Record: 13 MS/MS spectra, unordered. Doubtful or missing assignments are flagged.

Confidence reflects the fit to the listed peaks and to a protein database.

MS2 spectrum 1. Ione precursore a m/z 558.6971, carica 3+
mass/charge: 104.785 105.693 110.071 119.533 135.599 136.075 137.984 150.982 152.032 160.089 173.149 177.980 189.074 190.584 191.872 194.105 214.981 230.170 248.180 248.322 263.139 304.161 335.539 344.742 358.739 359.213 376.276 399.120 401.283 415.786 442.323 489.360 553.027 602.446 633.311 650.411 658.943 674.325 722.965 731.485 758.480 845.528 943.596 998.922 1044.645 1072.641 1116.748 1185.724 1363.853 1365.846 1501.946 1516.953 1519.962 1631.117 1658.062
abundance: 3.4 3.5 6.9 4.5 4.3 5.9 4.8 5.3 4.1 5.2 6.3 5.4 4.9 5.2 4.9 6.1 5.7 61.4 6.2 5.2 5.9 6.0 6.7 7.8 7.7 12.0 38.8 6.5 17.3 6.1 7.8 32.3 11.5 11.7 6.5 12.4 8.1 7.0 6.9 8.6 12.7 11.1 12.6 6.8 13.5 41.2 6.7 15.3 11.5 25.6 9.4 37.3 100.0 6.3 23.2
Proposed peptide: [+229.1629]-EK[+229.1629]INELLK[+229.1629] (almost certain, 98%)
Peaks accounted for: 230.170 is tag ion | 1072.641 is b5 | 376.276 is y1 | 489.360 is y2 | 1185.724 is b6 | 1044.645 is a5 | 943.596 is b4 | 359.213 is b1 | 602.446 is y3 | 553.027 is precursor-NH3+++ | 845.528 is y5 | 731.485 is y4 | 358.739 is b2++

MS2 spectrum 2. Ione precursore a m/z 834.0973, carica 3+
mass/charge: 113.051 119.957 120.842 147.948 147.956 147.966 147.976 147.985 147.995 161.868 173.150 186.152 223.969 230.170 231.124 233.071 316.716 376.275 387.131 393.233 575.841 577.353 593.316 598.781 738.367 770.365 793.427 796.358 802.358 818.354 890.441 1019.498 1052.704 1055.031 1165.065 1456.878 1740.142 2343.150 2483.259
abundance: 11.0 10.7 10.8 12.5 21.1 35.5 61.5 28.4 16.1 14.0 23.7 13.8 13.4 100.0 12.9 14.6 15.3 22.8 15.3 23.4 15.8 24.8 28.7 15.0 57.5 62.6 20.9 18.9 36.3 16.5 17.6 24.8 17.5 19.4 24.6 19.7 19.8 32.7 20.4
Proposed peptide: [+229.1629]-YAEQQNEEEK[+229.1629]SENSK[+229.1629] (highly likely, 95%)
Peaks accounted for: 230.170 is tag ion | 593.316 is b3 | 577.353 is y3 | 1019.498 is b13++ | 393.233 is b1 | 376.275 is y1 | 793.427 is y5 | 575.841 is y6++

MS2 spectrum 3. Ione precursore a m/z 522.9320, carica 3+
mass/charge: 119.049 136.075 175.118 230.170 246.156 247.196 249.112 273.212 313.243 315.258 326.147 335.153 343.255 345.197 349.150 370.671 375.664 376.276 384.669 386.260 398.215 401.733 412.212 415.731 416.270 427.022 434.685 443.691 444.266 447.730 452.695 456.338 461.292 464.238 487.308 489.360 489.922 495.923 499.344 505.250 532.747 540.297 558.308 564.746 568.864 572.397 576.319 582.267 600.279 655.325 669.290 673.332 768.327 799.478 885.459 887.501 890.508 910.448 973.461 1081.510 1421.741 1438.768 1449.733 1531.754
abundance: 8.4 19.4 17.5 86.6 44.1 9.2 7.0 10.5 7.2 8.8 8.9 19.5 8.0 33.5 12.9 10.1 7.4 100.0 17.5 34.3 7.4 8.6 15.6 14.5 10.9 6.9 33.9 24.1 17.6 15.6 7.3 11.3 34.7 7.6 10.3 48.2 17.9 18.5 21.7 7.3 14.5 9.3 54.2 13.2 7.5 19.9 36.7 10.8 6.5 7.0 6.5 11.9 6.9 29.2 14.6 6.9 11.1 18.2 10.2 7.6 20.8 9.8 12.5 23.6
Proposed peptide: unknown

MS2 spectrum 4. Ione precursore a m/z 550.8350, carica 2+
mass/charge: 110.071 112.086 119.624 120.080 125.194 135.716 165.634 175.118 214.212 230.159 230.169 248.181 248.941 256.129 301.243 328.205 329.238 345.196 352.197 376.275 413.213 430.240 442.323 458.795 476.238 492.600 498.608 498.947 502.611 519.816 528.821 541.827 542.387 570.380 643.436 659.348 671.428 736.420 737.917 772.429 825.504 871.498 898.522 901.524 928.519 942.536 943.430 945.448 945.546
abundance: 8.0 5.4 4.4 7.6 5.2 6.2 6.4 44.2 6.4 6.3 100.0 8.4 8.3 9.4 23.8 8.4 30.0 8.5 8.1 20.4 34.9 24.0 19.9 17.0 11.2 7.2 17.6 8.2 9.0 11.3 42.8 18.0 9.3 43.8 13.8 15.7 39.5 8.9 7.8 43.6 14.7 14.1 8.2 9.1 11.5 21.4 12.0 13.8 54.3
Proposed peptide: [+229.1629]-VLQTPGTR (highly likely, 85%)
Peaks accounted for: 230.169 is tag ion | 175.118 is y1 | 570.380 is b3 | 772.429 is y7 | 671.428 is b4 | 413.213 is y4-NH3 | 329.238 is b1 | 430.240 is y4 | 301.243 is a1 | 442.323 is b2 | 541.827 is precursor-H2O++ | 659.348 is y6 | 825.504 is b6 | 643.436 is a4 | 256.129 is int(TPG) | 542.387 is a3 | 112.086 is R-NH3 immonium

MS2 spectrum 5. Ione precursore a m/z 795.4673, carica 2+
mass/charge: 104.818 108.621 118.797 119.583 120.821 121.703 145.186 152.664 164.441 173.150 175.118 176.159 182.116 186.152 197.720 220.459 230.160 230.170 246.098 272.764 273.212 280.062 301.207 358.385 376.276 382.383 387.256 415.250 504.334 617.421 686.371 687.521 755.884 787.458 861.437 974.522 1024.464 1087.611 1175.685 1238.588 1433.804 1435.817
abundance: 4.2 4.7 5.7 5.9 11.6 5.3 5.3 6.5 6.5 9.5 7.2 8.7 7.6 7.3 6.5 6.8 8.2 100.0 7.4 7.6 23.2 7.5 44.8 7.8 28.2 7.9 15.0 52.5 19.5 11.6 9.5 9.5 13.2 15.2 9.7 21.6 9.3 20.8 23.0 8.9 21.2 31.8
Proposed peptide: [+229.1629]-ANPSSSSLLQK[+229.1629] (highly likely, 90%)
Peaks accounted for: 230.170 is tag ion | 415.250 is b2 | 301.207 is b1 | 376.276 is y1 | 273.212 is a1 | 1175.685 is y9 | 504.334 is y2 | 387.256 is a2 | 617.421 is y3 | 686.371 is b5

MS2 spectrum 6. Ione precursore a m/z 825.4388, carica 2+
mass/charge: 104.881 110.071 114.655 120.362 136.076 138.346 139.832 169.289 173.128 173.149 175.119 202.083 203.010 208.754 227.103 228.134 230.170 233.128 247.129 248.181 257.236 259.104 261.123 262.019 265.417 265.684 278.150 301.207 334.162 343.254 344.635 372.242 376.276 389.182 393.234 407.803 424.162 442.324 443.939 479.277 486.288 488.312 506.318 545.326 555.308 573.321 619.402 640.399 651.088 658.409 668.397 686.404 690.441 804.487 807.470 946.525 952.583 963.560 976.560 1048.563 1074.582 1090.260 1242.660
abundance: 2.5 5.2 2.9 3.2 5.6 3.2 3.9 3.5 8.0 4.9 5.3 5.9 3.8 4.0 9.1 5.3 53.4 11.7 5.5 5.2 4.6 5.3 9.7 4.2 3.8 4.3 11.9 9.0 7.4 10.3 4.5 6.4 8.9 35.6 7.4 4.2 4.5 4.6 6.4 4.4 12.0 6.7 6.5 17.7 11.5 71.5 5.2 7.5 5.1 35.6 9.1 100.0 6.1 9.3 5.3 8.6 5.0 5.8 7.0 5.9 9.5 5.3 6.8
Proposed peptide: no peptide assigned

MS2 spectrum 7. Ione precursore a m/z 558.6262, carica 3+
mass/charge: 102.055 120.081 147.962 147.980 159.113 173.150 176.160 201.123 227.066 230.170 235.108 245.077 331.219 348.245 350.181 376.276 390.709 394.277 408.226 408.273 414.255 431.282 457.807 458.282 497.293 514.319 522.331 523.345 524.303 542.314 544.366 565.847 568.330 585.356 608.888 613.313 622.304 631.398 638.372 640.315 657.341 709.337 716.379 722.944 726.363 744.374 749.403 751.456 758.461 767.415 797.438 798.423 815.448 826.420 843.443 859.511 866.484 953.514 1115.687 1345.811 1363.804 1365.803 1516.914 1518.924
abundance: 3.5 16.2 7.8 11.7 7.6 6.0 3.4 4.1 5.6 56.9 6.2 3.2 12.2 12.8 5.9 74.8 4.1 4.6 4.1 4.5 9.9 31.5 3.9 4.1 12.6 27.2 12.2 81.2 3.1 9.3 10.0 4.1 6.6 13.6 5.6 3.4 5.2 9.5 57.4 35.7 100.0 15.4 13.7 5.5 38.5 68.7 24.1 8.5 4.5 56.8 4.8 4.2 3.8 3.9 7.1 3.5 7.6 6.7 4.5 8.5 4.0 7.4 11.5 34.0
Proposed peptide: unidentified

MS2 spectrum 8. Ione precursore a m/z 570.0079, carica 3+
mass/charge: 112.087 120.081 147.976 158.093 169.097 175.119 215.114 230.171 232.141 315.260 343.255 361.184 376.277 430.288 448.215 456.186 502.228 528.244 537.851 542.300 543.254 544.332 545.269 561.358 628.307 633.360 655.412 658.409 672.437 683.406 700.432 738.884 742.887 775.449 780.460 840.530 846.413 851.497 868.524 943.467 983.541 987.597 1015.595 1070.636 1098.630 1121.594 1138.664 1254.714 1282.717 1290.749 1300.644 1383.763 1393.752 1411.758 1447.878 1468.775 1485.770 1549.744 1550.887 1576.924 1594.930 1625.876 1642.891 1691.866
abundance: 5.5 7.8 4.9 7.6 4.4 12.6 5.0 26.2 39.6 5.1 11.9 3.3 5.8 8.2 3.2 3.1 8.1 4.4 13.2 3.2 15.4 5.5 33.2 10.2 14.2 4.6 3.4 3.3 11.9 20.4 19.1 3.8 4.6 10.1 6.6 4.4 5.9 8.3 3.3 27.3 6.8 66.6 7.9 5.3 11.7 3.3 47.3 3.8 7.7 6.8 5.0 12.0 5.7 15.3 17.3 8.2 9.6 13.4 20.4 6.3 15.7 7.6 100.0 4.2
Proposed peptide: [+229.1629]-K[+229.1629]STAEK[+229.1629]DEL (less likely, 35%) or [+229.1629]-ARSRPPRAIGGAGGR (less likely, 5%)
Different peptides fit this precursor.
Peaks accounted for under the best match: 230.171 is tag ion | 1447.878 is b7 | 780.460 is b8-NH3++ | 1576.924 is b8 | 658.409 is b6-NH3++ | 1121.594 is y8

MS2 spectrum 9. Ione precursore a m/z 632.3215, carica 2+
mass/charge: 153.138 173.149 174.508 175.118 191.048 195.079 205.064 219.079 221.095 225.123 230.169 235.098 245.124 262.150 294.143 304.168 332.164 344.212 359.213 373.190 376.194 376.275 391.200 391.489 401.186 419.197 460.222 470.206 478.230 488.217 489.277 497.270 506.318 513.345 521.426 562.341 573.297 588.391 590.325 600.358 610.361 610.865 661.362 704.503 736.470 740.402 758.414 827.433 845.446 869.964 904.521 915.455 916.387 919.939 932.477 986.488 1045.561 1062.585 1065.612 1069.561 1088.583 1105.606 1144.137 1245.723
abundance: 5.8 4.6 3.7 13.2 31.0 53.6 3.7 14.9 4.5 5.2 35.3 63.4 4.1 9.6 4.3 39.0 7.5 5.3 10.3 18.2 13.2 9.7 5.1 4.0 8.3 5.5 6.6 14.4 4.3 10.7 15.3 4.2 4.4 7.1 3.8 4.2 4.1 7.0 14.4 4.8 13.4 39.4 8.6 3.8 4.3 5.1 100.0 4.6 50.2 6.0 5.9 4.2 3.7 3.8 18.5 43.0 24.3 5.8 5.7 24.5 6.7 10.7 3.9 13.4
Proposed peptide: no reliable match

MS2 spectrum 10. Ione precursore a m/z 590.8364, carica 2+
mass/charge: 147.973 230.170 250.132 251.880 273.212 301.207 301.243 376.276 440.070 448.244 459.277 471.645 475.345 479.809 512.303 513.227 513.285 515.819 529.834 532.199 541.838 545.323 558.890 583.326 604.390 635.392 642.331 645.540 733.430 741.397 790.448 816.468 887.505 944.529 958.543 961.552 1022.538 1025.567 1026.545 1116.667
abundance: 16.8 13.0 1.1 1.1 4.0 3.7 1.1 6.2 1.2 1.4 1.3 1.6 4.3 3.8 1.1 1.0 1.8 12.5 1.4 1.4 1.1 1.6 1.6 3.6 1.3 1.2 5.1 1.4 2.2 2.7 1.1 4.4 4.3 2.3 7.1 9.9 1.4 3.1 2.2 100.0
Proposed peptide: none found

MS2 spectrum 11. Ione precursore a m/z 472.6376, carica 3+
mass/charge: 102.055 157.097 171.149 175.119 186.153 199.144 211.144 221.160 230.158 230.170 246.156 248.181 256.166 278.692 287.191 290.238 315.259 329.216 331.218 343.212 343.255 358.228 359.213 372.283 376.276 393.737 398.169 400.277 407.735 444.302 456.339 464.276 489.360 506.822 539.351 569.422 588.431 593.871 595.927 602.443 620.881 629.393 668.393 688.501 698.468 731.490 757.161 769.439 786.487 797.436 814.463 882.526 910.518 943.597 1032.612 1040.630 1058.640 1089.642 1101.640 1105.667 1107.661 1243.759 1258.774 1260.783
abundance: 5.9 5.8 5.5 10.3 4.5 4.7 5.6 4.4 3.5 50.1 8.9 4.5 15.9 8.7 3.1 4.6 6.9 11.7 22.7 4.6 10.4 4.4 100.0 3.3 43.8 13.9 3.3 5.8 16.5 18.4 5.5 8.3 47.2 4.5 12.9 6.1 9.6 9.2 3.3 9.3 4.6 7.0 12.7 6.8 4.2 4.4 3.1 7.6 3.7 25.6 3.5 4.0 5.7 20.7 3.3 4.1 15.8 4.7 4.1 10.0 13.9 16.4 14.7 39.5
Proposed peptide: [+229.1629]-GLREELLK[+229.1629] (almost certain, 98%)
Peaks accounted for: 230.170 is tag ion | 489.360 is y2 | 376.276 is y1 | 797.436 is b5-NH3 | 407.735 is b5++ | 539.351 is b3-NH3 | 668.393 is b4-NH3 | 602.443 is y3 | 278.692 is b3++ | 464.276 is b6++ | 102.055 is E immonium | 400.277 is b2 | 910.518 is b6-NH3 | 343.212 is b4++ | 731.490 is y4 | 1040.630 is b7 | 814.463 is b5 | 372.283 is a2 | 287.191 is b1

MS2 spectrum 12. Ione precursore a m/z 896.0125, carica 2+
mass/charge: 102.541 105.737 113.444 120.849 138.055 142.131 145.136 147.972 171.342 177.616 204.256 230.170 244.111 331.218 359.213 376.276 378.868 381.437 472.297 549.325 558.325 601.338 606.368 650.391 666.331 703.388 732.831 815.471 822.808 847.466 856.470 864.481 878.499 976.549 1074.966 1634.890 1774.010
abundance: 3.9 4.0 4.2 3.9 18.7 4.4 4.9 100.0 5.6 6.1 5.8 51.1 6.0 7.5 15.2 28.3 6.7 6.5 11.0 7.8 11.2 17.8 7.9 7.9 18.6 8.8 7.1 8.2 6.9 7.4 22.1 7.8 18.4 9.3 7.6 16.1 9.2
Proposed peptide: [+229.1629]-ELETIIQETEK[+229.1629] (highly likely, 85%)
Peaks accounted for: 230.170 is tag ion | 376.276 is y1 | 601.338 is b3 | 359.213 is b1 | 472.297 is b2 | 976.549 is y6 | 815.471 is b5 | 606.368 is y3 | 331.218 is a1

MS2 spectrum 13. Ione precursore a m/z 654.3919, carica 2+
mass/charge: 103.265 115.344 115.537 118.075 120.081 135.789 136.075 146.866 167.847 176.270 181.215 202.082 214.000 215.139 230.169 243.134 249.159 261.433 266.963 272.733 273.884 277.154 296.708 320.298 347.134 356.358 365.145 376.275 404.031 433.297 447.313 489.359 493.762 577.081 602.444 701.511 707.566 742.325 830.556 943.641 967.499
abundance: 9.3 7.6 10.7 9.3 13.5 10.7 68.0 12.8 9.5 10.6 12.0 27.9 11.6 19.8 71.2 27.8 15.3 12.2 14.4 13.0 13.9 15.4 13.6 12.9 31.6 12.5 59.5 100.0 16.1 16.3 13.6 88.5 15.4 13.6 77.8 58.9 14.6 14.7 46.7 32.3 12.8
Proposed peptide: unidentified

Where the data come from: The analysed material came from Canis lupus familiaris. The protein sample was treated with trypsin for digestion. The instrument used was Orbitrap Fusion Lumos.